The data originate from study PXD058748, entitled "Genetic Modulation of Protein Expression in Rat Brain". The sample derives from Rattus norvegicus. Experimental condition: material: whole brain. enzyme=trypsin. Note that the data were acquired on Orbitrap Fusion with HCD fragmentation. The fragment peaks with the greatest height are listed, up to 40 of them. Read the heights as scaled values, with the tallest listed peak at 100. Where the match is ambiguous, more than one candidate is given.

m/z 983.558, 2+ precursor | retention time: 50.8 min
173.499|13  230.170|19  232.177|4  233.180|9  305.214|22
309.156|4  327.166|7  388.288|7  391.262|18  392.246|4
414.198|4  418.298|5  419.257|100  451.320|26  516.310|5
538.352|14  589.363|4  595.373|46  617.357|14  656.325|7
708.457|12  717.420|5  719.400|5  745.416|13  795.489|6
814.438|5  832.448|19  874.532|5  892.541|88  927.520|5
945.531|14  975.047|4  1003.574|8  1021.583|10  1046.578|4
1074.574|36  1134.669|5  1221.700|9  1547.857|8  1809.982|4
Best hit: (tmtpro)-NPTQSLEPSIGSK(tmtpro)
Est. probability: 99%
Modifications: a TMTpro tag on the N-terminus and a TMTpro tag on K13; Chemical formula: C73[13C]14H146N18[15N]4O28; Monoisotopic mass: 1965.1028 Da; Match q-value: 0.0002; Order not fixed by the main ion series: none
Ion assignments: {"intact tag": 305.21, "internal PTQ-H2O": 309.16, "internal PTQ": 327.17, "a1": 391.26, "internal PTQS": 414.20, "b1": 419.26, "y1": 451.32, "b2": 516.31, "y2": 538.35, "a3": 589.36, "y3": 595.37, "b3": 617.36, "internal PTQSLE": 656.33, "y4": 708.46, "a4": 717.42, "b4": 745.42, "y5": 795.49, "b5-H2O": 814.44, "b5": 832.45, "y6-H2O": 874.53, "y6": 892.54, "b6-H2O": 927.52, "b6": 945.53, "precursor-NH3^2+": 975.05, "y7-H2O": 1003.57, "y7": 1021.58, "a7": 1046.58, "b7": 1074.57, "y8": 1134.67, "y9": 1221.70, "y12": 1547.86}